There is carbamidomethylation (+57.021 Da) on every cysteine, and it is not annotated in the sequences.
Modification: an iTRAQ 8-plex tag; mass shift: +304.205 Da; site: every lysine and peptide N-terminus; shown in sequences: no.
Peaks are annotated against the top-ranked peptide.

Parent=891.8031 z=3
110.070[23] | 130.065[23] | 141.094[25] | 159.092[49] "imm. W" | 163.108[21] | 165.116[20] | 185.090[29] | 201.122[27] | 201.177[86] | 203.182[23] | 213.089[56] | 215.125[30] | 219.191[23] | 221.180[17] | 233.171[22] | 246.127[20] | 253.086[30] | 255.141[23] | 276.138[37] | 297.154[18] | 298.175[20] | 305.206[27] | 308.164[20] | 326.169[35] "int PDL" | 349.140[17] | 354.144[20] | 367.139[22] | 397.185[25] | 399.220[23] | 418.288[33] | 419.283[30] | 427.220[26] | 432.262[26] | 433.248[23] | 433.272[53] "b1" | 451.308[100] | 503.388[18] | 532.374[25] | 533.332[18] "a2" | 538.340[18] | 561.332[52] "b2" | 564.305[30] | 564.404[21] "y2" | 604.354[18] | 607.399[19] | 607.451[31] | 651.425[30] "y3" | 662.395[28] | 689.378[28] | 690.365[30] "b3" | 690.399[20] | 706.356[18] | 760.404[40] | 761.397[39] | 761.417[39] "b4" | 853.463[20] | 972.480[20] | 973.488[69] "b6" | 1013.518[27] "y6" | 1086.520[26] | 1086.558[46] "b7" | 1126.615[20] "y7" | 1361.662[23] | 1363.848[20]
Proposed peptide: QQEAPDLFQWLCSDSLK (confidence 0.99)
Elemental formula: C105[13C]14H185N29[15N]2O36S
Precursor error: +5.4 ppm
Matched intensity: 26%
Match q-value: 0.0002
Protein match: Protein disulfide isomerase Creld1 (Creld1, Q4V7F2)
Location: 124-140
Residues whose order the peaks leave open: P5-D6, F8-W10, C12-D14, L16-K17

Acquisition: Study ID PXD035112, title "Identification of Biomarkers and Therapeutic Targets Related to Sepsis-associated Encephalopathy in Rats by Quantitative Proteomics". organism=Rattus norvegicus. The study looks for brain proteins altered in sepsis-associated encephalopathy in a rat model. Rats got cecal ligation and puncture (CLP) or sham surgery, whole brains were taken 24 h later, and pooled brain lysates from both groups were compared by isobaric-labelled quantitative proteomics. The sample: strain: Sprague-Dawley; material: whole brain tissue; time: 24 h after surgery; mixed groups: cecal ligation and puncture sepsis and sham surgery. The digesting enzyme was trypsin. These spectra were measured on TripleTOF 5600.